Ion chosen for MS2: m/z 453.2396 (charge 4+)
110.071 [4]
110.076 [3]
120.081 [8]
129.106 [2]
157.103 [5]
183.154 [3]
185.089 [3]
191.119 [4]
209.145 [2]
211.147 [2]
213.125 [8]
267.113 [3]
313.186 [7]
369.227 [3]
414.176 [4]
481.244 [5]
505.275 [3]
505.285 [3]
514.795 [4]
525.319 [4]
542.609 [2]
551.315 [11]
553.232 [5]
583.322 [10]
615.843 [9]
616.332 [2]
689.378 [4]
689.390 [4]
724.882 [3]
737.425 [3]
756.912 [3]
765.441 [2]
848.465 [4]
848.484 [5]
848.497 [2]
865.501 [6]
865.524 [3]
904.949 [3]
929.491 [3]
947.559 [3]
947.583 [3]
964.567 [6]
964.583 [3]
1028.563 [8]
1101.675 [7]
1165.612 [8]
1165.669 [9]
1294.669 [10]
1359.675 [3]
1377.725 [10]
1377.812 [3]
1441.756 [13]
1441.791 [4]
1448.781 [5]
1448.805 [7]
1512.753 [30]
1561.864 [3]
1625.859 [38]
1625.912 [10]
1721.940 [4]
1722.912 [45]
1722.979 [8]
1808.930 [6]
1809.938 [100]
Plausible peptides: {"SPLAFEHVM(+15.99)TRGVRPP": "99%"}
Precursor mass error: -3.5 ppm; Bonds covered: 11 of 15; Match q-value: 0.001; Protein's organism: Homo sapiens; Observed mass: 1808.929 Da; Residues the ladder does not order: M9-R11, G12-V13
Peak annotations: y2+ at 213.125, y5+ at 525.319, y8+ at 929.491, y9+ at 1028.563, y9++ at 514.795, y10+ at 1165.612, y10++ at 583.322, y11+ at 1294.669, y13+ at 1512.753, y13++ at 756.912, y14+ at 1625.859, y14+++ at 542.609, y15+ at 1722.912, b2+ at 185.089, b4+ at 369.227, b13+ at 1441.756, b13+++ at 481.244, y7-NH3+ at 765.441, y8-CH4SO+ at 865.501, y9-CH4SO+ at 964.567, y10-CH4SO++ at 551.315, y12-CH4SO+ at 1377.725, y13-CH4SO+ at 1448.781, y13-CH4SO++ at 724.882, y14-CH4SO+ at 1561.864, a2+ at 157.103, precursor+ at 1809.938, PL internal at 211.147, EH internal at 267.113, FEH internal at 414.176, imm H at 110.071, imm F at 120.081

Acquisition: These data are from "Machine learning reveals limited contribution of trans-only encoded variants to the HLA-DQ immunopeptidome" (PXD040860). Species sampled: Homo sapiens. Experimental condition: run type: fraction series; strain: IHW09100; material: HLA-homozygous B lymphoblastoid cells; medium: RPMI with 15% fetal bovine serum and sodium pyruvate; extract: HLA-DQ-bound peptides (SPVL3 antibody affinity eluate); fraction: RP-HPLC fraction 22. No enzymatic digestion preceded the measurement of these peptides. The instrument in this experiment was TripleTOF 5600.